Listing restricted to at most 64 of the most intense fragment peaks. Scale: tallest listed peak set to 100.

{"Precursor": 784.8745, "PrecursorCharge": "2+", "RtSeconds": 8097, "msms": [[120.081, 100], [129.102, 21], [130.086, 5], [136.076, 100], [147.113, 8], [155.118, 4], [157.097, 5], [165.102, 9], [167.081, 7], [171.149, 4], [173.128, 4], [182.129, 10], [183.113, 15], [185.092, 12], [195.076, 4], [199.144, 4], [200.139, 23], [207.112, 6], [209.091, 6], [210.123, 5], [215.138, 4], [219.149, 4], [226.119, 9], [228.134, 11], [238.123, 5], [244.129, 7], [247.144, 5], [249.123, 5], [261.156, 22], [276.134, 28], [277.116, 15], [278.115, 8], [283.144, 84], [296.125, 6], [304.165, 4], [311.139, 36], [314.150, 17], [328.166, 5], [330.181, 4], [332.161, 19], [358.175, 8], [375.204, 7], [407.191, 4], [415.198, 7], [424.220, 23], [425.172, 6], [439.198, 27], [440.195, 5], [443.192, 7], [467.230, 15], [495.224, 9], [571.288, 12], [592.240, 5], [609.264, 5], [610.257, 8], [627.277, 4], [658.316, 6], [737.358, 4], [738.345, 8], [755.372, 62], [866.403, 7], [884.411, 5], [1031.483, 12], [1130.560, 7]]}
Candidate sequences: {"YFQVFEPSFYNK": "very high"}
Theoretical neutral mass: 1567.7347 Da | Mass error: -0.2 ppm | Share of listed intensity explained: 81% | Bond coverage: 10 of 11 | Observed mass: 1567.734 Da
Matched peaks:
- Imm-F, 120.08
- y1-H2O, 129.10
- y1-NH3, 130.09
- Imm-Y, 136.08
- y1, 147.11
- int PS-CO, 157.10
- int PS-H2O, 167.08
- int PS, 185.09
- int QV-CO, 200.14
- int VF-CO, 219.15
- int QV, 228.13
- y2-NH3, 244.13
- int VF, 247.14
- int FE-CO, 249.12
- y2, 261.16
- int FQ, 276.13
- int FE, 277.12
- int YN, 278.12
- a2, 283.14
- b2, 311.14
- int PSF-H2O, 314.15
- int PSF, 332.16
- int FQV, 375.20
- y3-NH3, 407.19
- y3, 424.22
- b3, 439.20
- int PSFY, 495.22
- y4, 571.29
- int PSFYN, 609.26
- y5, 658.32
- y6-H2O, 737.36
- y6-NH3, 738.35
- y6, 755.37
- y7-H2O, 866.40
- y7, 884.41
- y8, 1031.48
- y9, 1130.56

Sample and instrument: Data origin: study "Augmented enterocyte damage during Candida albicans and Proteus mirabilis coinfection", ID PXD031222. Organisms in this study: Candida albicans and Proteus mirabilis HI4320. The sample: strain: HI4320; medium: KBM cell culture medium; treatment: none (unconditioned medium); time: 5 h. Proteolysis: trypsin. Mass spectrometer: Q Exactive HF.